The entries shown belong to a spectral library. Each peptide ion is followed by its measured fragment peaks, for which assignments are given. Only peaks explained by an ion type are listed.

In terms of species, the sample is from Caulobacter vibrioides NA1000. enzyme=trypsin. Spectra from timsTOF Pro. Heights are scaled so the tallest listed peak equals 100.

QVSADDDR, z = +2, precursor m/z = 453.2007
211.106 (I=5) = b2-NH3
290.141 (I=5) = y2
298.142 (I=7) = b3-NH3
387.163 (I=5) = y3-H2O
389.132 (I=4) = internal SADD
405.176 (I=3) = y3
503.180 (I=16) = y4-NH3
520.199 (I=43) = y4
591.233 (I=43) = y5
598.250 (I=7) = b6-H2O
660.249 (I=4) = y6-H2O
678.273 (I=100) = y6
777.348 (I=7) = y7
Assignment confidence: secure

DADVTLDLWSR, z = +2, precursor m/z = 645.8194
262.148 (I=3) = y2
286.141 (I=3) = internal ADV
298.142 (I=3) = internal DVT-H2O
302.098 (I=56) = b3
316.152 (I=2) = internal DVT
373.173 (I=8) = a4
401.169 (I=2) = b4
448.233 (I=11) = y3
484.203 (I=8) = b5-H2O
502.216 (I=8) = b5
543.785 (I=2) = y9-H2O^2+
561.314 (I=31) = y4
597.285 (I=3) = b6-H2O
636.815 (I=2) = prec-H2O^2+
658.325 (I=3) = y5-H2O
676.340 (I=43) = y5
730.330 (I=3) = b7
789.424 (I=78) = y6
890.475 (I=100) = y7
989.546 (I=10) = y8
1104.560 (I=9) = y9
Assignment confidence: secure

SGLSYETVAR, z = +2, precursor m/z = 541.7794
230.149 (I=5) = a3
327.163 (I=6) = b4-H2O
345.176 (I=9) = b4
345.228 (I=4) = y3
369.693 (I=11) = y6^2+
429.239 (I=4) = y4-NH3
446.274 (I=35) = y4
490.224 (I=4) = b5-H2O
532.771 (I=5) = prec-H2O^2+
557.304 (I=9) = y5-H2O
575.315 (I=78) = y5
720.332 (I=8) = b7-H2O
738.375 (I=79) = y6
807.406 (I=9) = y7-H2O
808.392 (I=7) = y7-NH3
825.405 (I=100) = y7
938.495 (I=12) = y8
Assignment confidence: secure

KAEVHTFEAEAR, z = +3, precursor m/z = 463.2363
221.129 (I=9) = internal TF-CO
249.125 (I=13) = internal TF
274.646 (I=26) = b5-NH3^2+
312.155 (I=9) = b3-NH3
324.675 (I=16) = b6-H2O^2+
358.170 (I=10) = y3-NH3
361.676 (I=9) = y6^2+
366.179 (I=10) = internal EVH
375.192 (I=10) = y3
411.227 (I=15) = b4-NH3
437.216 (I=12) = internal AEVH
446.237 (I=91) = y4
480.730 (I=9) = y8^2+
548.287 (I=16) = b5-NH3
571.781 (I=10) = b10^2+
575.280 (I=93) = y5
594.796 (I=8) = y10^2+
621.296 (I=64) = y11-H2O^2+
648.356 (I=10) = b6-H2O
666.363 (I=9) = b6
722.347 (I=100) = y6
805.385 (I=15) = y7-H2O
823.401 (I=82) = y7
942.449 (I=55) = y8-H2O
942.457 (I=10) = b8
943.415 (I=11) = y8-NH3
Assignment confidence: secure

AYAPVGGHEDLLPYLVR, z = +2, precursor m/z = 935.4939
502.262 (I=2) = b5
647.386 (I=9) = y5
753.376 (I=2) = b8
760.470 (I=2) = y6
873.563 (I=1) = y7
926.492 (I=2) = prec-H2O^2+
988.571 (I=2) = y8
1223.610 (I=2) = b12
1368.732 (I=2) = y12
1564.847 (I=16) = y14
1635.888 (I=6) = y15
1869.986 (I=100) = prec
Assignment confidence: secure